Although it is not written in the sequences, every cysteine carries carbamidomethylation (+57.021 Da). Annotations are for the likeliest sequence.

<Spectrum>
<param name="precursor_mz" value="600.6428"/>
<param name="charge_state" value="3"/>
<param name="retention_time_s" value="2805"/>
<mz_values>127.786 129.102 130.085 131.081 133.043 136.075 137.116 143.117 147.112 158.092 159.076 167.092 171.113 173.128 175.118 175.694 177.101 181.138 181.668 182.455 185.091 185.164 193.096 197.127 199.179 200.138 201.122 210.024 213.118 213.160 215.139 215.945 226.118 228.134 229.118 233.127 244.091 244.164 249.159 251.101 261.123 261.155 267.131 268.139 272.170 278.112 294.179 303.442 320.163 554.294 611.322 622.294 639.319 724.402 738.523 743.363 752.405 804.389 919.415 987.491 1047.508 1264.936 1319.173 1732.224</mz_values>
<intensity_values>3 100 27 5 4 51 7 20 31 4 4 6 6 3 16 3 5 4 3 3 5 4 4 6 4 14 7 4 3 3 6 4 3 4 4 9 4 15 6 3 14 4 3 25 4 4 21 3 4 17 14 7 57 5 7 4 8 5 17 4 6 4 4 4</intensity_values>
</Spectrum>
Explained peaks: 147.112 -> y1 +K; 294.179 -> y2 +F; 554.294 -> y4 +PY; 804.389 -> y6 +YS; 919.415 -> y7 +D; 1047.508 -> y8 +K; 129.102 -> y1-H2O; 130.085 -> y1-NH3; 622.294 -> b5-H2O; 136.075 -> Imm-Y
ID: (ac)-QRPSEIKDYSPYFK
Probability: 90%
Elemental formula: C83H122N20O25; Calculated monoisotopic mass: 1798.8890 Da; Mass error: +9.8 ppm; Explained intensity: 42%; From protein: Keratin, type I cytoskeletal 16 (KRT16, P08779); Position in protein: 156-169; Organism: Homo sapiens; Precursor neutral mass: 1798.907 Da

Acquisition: The sample was taken from Homo sapiens. Recorded for this sample: strain: HEK293; material: NOX4 co-immunoprecipitate from cell lysate; treatment: bait: anti-NOX4 antibody; mixed: NOX4 overexpressing versus control HEK293 cells; fraction: gel slice 08. Digestion was done with trypsin. Dissociation method: HCD.